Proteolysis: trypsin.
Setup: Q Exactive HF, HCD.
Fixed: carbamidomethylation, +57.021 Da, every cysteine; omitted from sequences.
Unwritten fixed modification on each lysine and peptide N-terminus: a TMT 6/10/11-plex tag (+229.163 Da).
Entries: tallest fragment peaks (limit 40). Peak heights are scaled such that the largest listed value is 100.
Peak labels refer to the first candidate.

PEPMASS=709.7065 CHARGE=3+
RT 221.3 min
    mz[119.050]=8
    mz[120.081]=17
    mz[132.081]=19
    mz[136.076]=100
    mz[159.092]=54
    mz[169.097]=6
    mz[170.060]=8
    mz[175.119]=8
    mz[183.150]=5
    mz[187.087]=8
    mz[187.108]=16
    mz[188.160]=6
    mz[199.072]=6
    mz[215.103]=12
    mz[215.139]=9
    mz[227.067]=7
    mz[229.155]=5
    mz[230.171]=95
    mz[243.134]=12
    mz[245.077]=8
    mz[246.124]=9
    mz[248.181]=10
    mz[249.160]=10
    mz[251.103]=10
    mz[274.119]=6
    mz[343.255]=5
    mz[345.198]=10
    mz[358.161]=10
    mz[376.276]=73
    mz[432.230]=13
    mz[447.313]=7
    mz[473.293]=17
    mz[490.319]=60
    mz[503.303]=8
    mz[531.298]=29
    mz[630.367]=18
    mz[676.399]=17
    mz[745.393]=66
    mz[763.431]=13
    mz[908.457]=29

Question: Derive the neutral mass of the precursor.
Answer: 2126.098 Da, obtained as 3 × (m/z − 1.00728).

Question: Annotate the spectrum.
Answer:
136.076,Y immonium
159.092,W immonium
169.097,internal SV-H2O
187.108,internal SV
215.103,internal VD
215.139,internal LE-CO
227.067,internal ED-H2O
230.171,intact tag
243.134,internal LE
245.077,internal ED
246.124,internal SW-CO
274.119,internal SW
345.198,b1
358.161,internal LED
376.276,y1
432.230,b2
473.293,y2-NH3
490.319,y2
503.303,a3
531.298,b3
630.367,b4
676.399,y3
745.393,b5
763.431,y4
908.457,b6

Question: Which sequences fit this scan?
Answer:
1. DSVVDYLEDVSWNK (high, 99%)